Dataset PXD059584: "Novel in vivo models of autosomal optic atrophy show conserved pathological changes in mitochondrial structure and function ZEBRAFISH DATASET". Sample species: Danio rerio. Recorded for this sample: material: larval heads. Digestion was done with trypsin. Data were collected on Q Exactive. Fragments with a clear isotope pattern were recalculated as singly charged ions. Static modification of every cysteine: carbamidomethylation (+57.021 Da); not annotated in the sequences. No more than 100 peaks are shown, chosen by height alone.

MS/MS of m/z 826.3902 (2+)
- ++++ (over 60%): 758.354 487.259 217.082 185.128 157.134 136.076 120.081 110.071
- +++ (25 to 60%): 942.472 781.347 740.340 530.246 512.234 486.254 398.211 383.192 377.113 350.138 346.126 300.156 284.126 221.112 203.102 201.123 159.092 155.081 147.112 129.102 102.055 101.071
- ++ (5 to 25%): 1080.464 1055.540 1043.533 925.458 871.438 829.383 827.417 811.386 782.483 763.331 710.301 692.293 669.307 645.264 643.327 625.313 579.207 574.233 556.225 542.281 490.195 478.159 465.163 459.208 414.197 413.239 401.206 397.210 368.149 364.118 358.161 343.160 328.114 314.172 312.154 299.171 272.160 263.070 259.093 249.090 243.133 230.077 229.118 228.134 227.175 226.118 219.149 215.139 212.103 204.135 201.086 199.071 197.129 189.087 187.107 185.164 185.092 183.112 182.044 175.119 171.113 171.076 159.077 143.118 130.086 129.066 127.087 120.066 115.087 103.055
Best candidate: ALSEELDLALNDM(+15.99)TT
Probability: 99%
Mods: oxidation on M13
Chemical formula: C68H114N16O29S
Matched intensity: 41%
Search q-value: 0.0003
Protein's organism: Danio rerio
Observed mass: 1650.766 Da
Cleavage: one end was not made by the enzyme
Order taken from the database: A1-L2, L10-D12
Peak assignments: 120.066 y1 +T, 221.112 y2 +T, 368.149 y3 +M(+15.99), 710.301 y6 +LND, 781.347 y7 +A, 185.128 b2 +AL, 272.160 b3 +S, 401.206 b4 +E, 530.246 b5 +E, 643.327 b6 +L, 758.354 b7 +D, 871.438 b8 +L, 942.472 b9 +A, 102.055 y1-18, 203.102 y2-18, 350.138 y3-18, 465.163 y4-18, 579.207 y5-18, 692.293 y6-18, 763.331 y7-18, 383.192 b4-18, 512.234 b5-18, 625.313 b6-18, 740.340 b7-18, 157.134 a2, 299.171 ALN internal, 300.156 DLA internal, 328.114 SEE-18 internal, 343.160 LND internal, 346.126 SEE internal, 358.161 ELD internal, 364.118 DM(+15.99)T internal, 377.113 NDM(+15.99) internal, 413.239 LDLA internal, 414.197 ALND internal, 459.208 LSEE internal, 478.159 NDM(+15.99)T internal, 490.195 LNDM(+15.99) internal